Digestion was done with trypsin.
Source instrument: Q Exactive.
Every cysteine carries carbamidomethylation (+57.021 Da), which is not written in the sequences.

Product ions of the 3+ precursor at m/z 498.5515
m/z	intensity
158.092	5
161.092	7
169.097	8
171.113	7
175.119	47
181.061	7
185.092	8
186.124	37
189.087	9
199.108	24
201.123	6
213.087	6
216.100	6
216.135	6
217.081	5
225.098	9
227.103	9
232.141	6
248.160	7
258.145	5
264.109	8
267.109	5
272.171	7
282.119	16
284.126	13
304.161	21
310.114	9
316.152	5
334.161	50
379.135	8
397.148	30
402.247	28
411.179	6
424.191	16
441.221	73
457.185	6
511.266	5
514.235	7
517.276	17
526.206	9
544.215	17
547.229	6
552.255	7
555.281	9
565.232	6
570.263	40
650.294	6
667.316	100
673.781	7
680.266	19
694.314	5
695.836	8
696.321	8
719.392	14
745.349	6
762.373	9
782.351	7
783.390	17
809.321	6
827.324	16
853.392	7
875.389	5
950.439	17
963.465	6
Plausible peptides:
* FN(+0.98)GHSPADPEHER (fairly confident, 95%)
Modifications: deamidation on N2 | Explained intensity: 66% | Precursor neutral mass: 1492.633 Da | Stretches of unproven order: N2-H4
Peak identities: 158.092 y1-NH3 | 169.097 internal PA | 175.119 y1 | 185.092 internal SP | 199.108 internal PE-CO | 213.087 internal DP | 225.098 internal HS | 227.103 internal PE | 264.109 internal GHS-H2O | 267.109 internal EH | 282.119 internal GHS | 284.126 internal PAD | 304.161 y2 | 310.114 internal N(+0.98)GH | 334.161 y5²⁺ | 397.148 internal N(+0.98)GHS | 424.191 y3-NH3 | 441.221 y3 | 457.185 b4 | 526.206 b5-H2O | 544.215 b5 | 552.255 y4-H2O | 570.263 y4 | 650.294 y5-NH3 | 667.316 y5 | 673.781 y12²⁺ | 782.351 y6 | 809.321 b8-H2O | 827.324 b8 | 853.392 y7 | 950.439 y8